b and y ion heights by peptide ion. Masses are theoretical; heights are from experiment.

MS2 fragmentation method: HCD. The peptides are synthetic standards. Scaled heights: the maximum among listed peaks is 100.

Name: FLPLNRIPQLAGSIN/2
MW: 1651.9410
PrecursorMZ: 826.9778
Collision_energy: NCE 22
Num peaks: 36
133.06 3 y1
246.14 9 y2
261.16 9 b2
333.18 3 y3
358.21 2 b3
390.20 14 y4
461.24 10 y5
471.30 2 b4
540.32 1 b9^2
574.32 11 y6
585.34 1 b5
591.83 1 y11^2
596.86 3 b10^2
632.38 9 b11^2
648.38 1 y12^2
660.89 7 b12^2
696.90 100 y13^2
702.38 1 y7
704.41 20 b13^2
741.44 6 b6
753.44 2 y14^2
760.95 9 b14^2
799.43 41 y8
854.52 42 b7
912.51 3 y9
951.58 1 b8
1068.62 1 y10
1079.64 3 b9
1182.66 2 y11
1192.72 6 b10
1263.76 9 b11
1295.74 1 y12
1320.78 2 b12
1392.80 6 y13
1407.81 3 b13
1520.89 1 b14

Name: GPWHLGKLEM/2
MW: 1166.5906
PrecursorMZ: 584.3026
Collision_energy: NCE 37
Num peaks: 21
150.06 60 y1
155.08 100 b2
279.10 13 y2
296.16 8 b5^2
341.16 29 b3
388.71 16 b7^2
414.23 33 y7^2
445.26 26 b8^2
478.22 48 b4
509.78 14 b9^2
520.28 16 y4
555.79 7 y9^2
577.30 55 y5
591.30 81 b5
648.33 44 b6
690.39 41 y6
776.42 32 b7
827.44 70 y7
889.50 25 b8
1013.52 18 y8
1018.55 6 b9

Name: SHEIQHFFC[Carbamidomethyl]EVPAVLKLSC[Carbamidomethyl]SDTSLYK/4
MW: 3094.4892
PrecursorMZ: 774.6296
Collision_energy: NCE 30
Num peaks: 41
147.11 22 y1
225.10 48 b2
310.18 19 y2
354.14 15 b3
366.67 29 b6^2
423.26 3 y3
440.21 23 b7^2
467.22 4 b4
510.29 3 y4
513.74 11 b8^2
561.30 26 y15^3
593.76 18 b9^2
595.28 12 b5
611.34 12 y5
651.32 14 y11^2
658.28 95 b10^2
679.35 7 b17^3
707.81 65 b11^2
726.37 7 y6
732.34 21 b6
756.34 17 b12^2
757.40 11 y13^2
791.86 20 b13^2
813.40 11 y7
834.41 3 y21^3
841.45 100 y15^2
879.41 15 b7
890.98 9 y16^2
897.94 10 b15^2
955.50 12 y17^2
957.81 20 y24^3
973.43 15 y8
1026.48 9 b8
1035.52 15 y18^2
1060.46 41 y9
1109.05 23 y19^2
1173.55 37 y10
1301.64 12 y11
1315.55 4 b10
1414.62 19 b11
1681.88 3 y15

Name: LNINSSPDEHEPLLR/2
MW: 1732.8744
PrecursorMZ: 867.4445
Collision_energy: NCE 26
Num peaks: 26
175.12 16 y1
228.13 65 b2
288.20 3 y2
341.22 15 b3
447.25 3 y7^2
455.26 11 b4
498.34 63 y4
542.29 3 b5
553.29 16 y9^2
596.80 11 y10^2
627.38 18 y5
629.33 9 b6
640.32 5 y11^2
697.34 44 y12^2
753.88 54 y13^2
764.44 19 y6
810.90 21 y14^2
841.41 3 b8
893.48 20 y7
1008.51 3 y8
1105.56 100 y9
1192.60 36 y10
1236.55 25 b11
1279.63 30 y11
1393.67 30 y12
1506.75 4 y13

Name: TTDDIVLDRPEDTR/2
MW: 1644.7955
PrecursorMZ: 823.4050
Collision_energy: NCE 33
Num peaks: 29
175.12 5 y1
203.10 2 b2
276.17 100 y2
318.13 1 b3
391.19 2 y3
433.16 6 b4
444.71 1 y7^2
501.25 1 y8^2
520.24 1 y4
546.24 3 b5
550.79 1 y9^2
607.33 13 y10^2
617.29 5 y5
628.31 1 b11^2
645.31 2 b6
664.84 9 y11^2
722.36 1 y12^2
758.39 1 b7
772.88 1 y13^2
773.39 5 y6
873.42 1 b8
888.42 1 y7
1001.50 1 y8
1029.52 2 b9
1100.57 1 y9
1255.62 2 b11
1370.64 34 b12
1443.71 1 y12
1471.69 1 b13

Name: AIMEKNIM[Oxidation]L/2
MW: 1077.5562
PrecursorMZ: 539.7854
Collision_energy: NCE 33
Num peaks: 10
132.10 30 y1
185.13 98 b2
279.14 45 y2
392.22 12 y3
506.26 8 y4
573.31 7 b5
634.36 47 y5
687.35 35 b6
800.43 23 b7
894.44 100 y7

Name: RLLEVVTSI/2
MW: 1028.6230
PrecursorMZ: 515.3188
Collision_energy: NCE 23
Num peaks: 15
132.10 23 y1
219.13 80 y2
306.20 2 b5^2
320.18 37 y3
355.73 14 b6^2
383.28 2 b3
406.26 20 b7^2
419.25 6 y4
449.77 1 b8^2
512.32 6 b4
518.32 1 y5
611.39 35 b5
710.46 100 b6
811.50 83 b7
898.54 38 b8

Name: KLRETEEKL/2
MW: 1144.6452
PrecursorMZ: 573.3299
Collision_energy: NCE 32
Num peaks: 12
132.10 4 y1
260.20 21 y2
389.24 4 y3
398.29 3 b3
443.74 10 b7^2
507.78 71 b8^2
628.38 4 b5
757.42 45 b6
886.46 100 b7
904.47 7 y7
1014.56 5 b8
1017.56 3 y8

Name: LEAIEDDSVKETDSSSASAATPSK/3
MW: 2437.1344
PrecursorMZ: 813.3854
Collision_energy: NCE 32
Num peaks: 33
147.11 7 y1
234.14 8 y2
243.13 100 b2
314.17 75 b3
331.20 78 y3
427.26 6 b4
432.25 22 y4
503.28 10 y5
556.30 3 b5
574.32 9 y6
661.35 21 y7
732.39 18 y8
733.85 11 y15^2
783.39 2 y16^2
819.42 13 y9
826.90 6 y17^2
873.38 1 b8
884.42 6 y18^2
906.45 11 y10
932.92 4 b18^2
941.93 9 y19^2
993.48 13 y11
1006.45 32 y20^2
1054.48 3 b21^2
1062.99 14 y21^2
1098.51 35 y22^2
1108.51 10 y12
1163.03 7 y23^2
1209.56 10 y13
1229.59 1 b11
1338.60 13 y14
1466.70 11 y15
1565.77 1 y16

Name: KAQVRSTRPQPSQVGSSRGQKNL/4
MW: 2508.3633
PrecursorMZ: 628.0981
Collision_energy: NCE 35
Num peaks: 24
132.10 6 y1
200.14 3 b2
246.14 13 y2
374.24 3 y3
446.25 2 b12^3
464.28 4 b8^2
488.94 10 b13^3
521.96 2 b14^3
540.97 3 b15^3
576.83 2 b10^2
587.32 3 y11^2
651.02 3 b18^3
668.88 7 b12^2
679.36 2 y13^2
712.72 23 b20^3
732.91 26 b13^2
755.42 100 b21^3
782.44 6 b14^2
793.43 17 b22^3
794.43 31 y22^3
802.45 2 y7
810.95 2 b15^2
889.48 3 y8
946.51 5 y9

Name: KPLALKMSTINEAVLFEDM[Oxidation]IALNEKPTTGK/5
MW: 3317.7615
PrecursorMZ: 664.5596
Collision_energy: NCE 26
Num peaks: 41
147.11 6 y1
204.13 8 y2
226.15 4 b2
305.18 6 y3
339.24 6 b3
406.23 2 y4
410.28 7 b4
437.74 5 y8^2
442.92 16 b12^3
466.60 6 b13^3
478.58 2 y13^3
494.28 12 y9^2
503.28 43 y5
523.36 23 b5
529.80 33 y10^2
542.33 8 b10^2
570.62 17 y15^3
586.34 33 y11^2
586.34 33 b16^3
599.35 19 b11^2
608.31 15 y16^3
629.35 3 b17^3
631.38 13 y6
659.86 17 y12^2
663.88 50 b12^2
665.02 20 y18^3
699.39 100 b13^2
717.37 45 y13^2
748.93 96 b14^2
754.40 4 b20^3
760.42 10 y7
781.89 52 y14^2
805.47 33 b15^2
846.43 4 y23^3
855.42 70 y15^2
874.46 21 y8
911.97 32 y16^2
961.50 10 y17^2
987.55 13 y9
1058.58 23 y10
1171.67 3 y11

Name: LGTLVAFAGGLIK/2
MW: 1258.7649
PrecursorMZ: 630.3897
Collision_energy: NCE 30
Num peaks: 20
147.11 13 y1
171.11 7 b2
260.20 11 y2
272.16 38 b3
353.22 5 y7^2
373.28 4 y3
385.24 16 b4
430.30 5 y4
484.31 7 b5
487.32 17 y5
555.35 2 b6
558.36 22 y6
705.43 40 y7
776.47 100 y8
875.53 61 y9
887.50 2 b10
988.62 12 y10
1000.58 2 b11
1089.67 3 y11
1146.69 8 y12

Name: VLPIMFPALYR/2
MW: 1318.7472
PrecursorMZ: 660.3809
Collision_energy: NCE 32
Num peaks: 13
175.12 7 y1
213.16 10 b2
310.18 2 y5^2
310.21 3 b3
338.18 2 y2
451.27 2 y3
522.30 3 y4
554.30 16 y9^2
619.36 65 y5
766.42 40 y6
897.47 100 y7
1010.55 19 y8
1107.60 39 y9

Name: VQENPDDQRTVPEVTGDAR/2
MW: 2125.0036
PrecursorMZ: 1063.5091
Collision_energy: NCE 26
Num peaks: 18
175.12 4 y1
246.16 95 y2
418.20 3 y4
519.25 2 y5
618.32 6 y6
664.85 100 y12^2
683.30 3 b6
722.36 37 y13^2
798.33 20 b7
828.40 8 y15^2
844.42 13 y8
885.42 24 y16^2
949.95 4 y17^2
1044.53 5 y10
1282.60 6 b11
1328.69 17 y12
1508.70 6 b13
1880.86 49 b17